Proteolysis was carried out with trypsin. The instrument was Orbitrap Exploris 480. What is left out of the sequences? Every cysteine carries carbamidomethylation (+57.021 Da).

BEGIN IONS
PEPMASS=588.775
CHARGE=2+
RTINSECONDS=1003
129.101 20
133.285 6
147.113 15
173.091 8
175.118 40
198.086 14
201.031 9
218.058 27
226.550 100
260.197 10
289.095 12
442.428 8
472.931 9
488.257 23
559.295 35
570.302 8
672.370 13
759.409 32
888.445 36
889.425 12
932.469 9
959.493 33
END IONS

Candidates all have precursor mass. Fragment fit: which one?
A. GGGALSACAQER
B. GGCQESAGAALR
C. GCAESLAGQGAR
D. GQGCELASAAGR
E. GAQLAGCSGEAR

(C)

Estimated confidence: 0.99
Assignments: y1 at 175.12, y9 at 888.45, y6 at 559.30, y10 at 959.49, y8 at 759.41, b2 at 218.06, y5 at 488.26, y7 at 672.37, b3 at 289.10